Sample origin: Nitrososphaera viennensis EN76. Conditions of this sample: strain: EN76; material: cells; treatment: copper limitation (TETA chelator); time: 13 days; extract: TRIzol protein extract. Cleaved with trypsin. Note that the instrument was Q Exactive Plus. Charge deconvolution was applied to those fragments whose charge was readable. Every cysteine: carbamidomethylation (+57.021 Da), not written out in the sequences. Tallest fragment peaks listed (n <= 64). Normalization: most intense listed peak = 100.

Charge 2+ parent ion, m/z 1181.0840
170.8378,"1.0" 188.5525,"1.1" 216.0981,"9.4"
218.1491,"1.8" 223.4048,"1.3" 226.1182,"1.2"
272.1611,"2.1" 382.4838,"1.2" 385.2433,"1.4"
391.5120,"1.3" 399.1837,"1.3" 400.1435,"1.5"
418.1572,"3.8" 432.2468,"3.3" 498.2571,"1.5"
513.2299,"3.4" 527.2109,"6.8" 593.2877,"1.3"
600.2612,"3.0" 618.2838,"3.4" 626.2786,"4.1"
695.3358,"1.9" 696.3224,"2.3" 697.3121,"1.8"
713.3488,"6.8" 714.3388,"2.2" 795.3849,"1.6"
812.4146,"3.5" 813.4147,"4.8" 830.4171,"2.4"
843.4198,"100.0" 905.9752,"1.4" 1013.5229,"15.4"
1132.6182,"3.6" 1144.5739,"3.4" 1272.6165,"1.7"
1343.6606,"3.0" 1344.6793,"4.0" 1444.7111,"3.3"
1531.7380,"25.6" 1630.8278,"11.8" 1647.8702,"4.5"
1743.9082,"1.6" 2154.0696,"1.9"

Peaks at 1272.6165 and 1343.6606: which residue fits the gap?
Subtraction gives 71.0441, which matches the residue mass of alanine (A) (71.0371).

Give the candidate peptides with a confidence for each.
NTDSLSLVSTAQMGIPQDADVAK, 0.99

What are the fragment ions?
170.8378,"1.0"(unassigned) 188.5525,"1.1"(unassigned) 216.0981,"9.4"(b2)
218.1491,"1.8"(y2) 223.4048,"1.3"(unassigned) 226.1182,"1.2"(internal PQ)
272.1611,"2.1"(unassigned) 382.4838,"1.2"(unassigned) 385.2433,"1.4"(unassigned)
391.5120,"1.3"(unassigned) 399.1837,"1.3"(unassigned) 400.1435,"1.5"(b4-H2O)
418.1572,"3.8"(b4) 432.2468,"3.3"(y4) 498.2571,"1.5"(unassigned)
513.2299,"3.4"(b5-H2O) 527.2109,"6.8"(internal PQDAD) 593.2877,"1.3"(unassigned)
600.2612,"3.0"(b6-H2O) 618.2838,"3.4"(b6) 626.2786,"4.1"(internal PQDADV)
695.3358,"1.9"(unassigned) 696.3224,"2.3"(unassigned) 697.3121,"1.8"(unassigned)
713.3488,"6.8"(b7-H2O) 714.3388,"2.2"(b7-NH3) 795.3849,"1.6"(unassigned)
812.4146,"3.5"(b8-H2O) 813.4147,"4.8"(b8-NH3) 830.4171,"2.4"(b8)
843.4198,"100.0"(y8) 905.9752,"1.4"(unassigned) 1013.5229,"15.4"(y10)
1132.6182,"3.6"(unassigned) 1144.5739,"3.4"(y11) 1272.6165,"1.7"(y12)
1343.6606,"3.0"(y13) 1344.6793,"4.0"(unassigned) 1444.7111,"3.3"(y14)
1531.7380,"25.6"(y15) 1630.8278,"11.8"(y16) 1647.8702,"4.5"(unassigned)
1743.9082,"1.6"(y17) 2154.0696,"1.9"(unassigned)

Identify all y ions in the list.
y2, y4, y8, y10, y11, y12, y13, y14, y15, y16 and y17.

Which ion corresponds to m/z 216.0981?
Peak m/z 216.0981 -> b2: the first 2 residues (NT), charge 1+.